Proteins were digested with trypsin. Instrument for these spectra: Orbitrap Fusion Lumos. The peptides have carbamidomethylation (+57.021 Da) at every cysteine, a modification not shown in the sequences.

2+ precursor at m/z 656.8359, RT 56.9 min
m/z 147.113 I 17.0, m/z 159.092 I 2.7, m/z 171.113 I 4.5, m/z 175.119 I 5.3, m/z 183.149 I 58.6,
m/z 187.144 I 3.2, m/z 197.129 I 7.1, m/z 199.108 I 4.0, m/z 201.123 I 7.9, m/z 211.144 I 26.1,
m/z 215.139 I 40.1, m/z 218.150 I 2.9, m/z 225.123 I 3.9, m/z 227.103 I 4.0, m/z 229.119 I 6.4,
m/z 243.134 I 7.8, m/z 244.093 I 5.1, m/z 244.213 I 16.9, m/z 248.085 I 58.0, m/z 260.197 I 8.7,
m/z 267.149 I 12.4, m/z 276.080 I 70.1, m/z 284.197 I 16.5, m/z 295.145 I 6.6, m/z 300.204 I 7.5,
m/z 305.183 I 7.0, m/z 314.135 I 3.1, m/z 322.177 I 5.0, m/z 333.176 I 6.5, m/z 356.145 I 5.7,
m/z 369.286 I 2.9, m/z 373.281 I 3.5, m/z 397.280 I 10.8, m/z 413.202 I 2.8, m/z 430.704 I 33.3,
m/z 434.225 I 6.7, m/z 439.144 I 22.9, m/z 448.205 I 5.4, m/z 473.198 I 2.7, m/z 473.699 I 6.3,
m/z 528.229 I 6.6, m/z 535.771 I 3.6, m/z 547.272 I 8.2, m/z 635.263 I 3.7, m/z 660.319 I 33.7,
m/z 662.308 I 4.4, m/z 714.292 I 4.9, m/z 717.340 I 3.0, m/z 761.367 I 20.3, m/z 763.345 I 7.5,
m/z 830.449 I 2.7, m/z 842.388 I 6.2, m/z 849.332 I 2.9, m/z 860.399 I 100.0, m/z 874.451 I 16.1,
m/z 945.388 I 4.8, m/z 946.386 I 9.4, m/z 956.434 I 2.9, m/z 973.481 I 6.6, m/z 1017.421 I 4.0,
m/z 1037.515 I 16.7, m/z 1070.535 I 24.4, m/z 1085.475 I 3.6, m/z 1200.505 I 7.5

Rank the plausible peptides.
EIPLPTDVDGEK - very high, 99%

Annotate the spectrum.
147.11 y1 | 215.14 a2 | 225.12 b2-H2O | 243.13 b2 | 314.14 int(PTD) | 322.18 b3-H2O | 333.18 y3 | 413.20 int(PTDV) | 430.70 y8^2 | 448.21 y4 | 528.23 int(PTDVD) | 535.77 y10^2 | 547.27 y5 | 763.35 y7 | 842.39 y8-H2O | 860.40 y8 | 973.48 y9 | 1037.52 b10 | 1070.54 y10

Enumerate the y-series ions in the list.
y1, y3, y4, y5, y7, y8, y9 and y10.

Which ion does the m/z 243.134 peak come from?
The peak at m/z 243.134 is assigned to b2, which represents the first 2 residues (EI), charge 1+.